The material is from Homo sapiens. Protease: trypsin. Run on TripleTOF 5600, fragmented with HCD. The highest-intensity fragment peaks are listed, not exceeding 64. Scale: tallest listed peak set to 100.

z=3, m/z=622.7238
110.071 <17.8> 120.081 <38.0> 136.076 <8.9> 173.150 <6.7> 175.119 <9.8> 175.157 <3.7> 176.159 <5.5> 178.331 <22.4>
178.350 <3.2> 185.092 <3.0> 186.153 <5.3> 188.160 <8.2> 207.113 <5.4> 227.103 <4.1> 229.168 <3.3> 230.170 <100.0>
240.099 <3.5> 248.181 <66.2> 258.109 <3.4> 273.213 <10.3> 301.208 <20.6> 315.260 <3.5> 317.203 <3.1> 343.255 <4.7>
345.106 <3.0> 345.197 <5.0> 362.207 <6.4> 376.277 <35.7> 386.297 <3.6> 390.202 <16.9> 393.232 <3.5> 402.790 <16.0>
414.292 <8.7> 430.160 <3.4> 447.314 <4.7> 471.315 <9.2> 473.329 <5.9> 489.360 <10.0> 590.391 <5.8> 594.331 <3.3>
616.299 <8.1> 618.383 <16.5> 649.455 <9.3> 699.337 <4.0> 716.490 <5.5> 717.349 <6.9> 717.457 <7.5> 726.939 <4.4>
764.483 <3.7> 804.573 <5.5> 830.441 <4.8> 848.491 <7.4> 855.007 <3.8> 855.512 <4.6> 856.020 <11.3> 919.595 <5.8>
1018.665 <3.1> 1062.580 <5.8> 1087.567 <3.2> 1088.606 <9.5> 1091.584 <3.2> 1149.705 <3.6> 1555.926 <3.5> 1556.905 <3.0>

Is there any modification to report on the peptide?
Yes, list a TMT 6/10/11-plex tag on the N-terminus, a TMT 6/10/11-plex tag on K10 and a TMT 6/10/11-plex tag on K11.

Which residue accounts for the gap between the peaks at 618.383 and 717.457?
gap=99.074; residue=valine (V); residue mass=99.068

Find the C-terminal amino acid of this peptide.
Lysine [K].

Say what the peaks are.
y1 +K[TMT6plex] = 376.277 | y3 +AK[TMT6plex] = 804.573 | y3++ = 402.790 | y4 +D = 919.595 | y5 +V = 1018.665 | y6 +M = 1149.705 | y9++ +GFV = 726.939 | b1 +[TMT6plex]-A = 301.208 | b2 +I = 414.292 | b3 +G = 471.315 | b4 +F = 618.383 | b5 +V = 717.457 | b6 +M = 848.491 | b8 +VD = 1062.580 | a1 = 273.213 | a2 = 386.297 | a4 = 590.391 | immonium F = 120.081 | intact tag = 230.170

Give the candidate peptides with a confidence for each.
[TMT6plex]-AIGFVMVDAK[TMT6plex]K[TMT6plex]
Probability correct: 98%

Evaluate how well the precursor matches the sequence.
The expected m/z is 622.7212, making the error +4.2 ppm.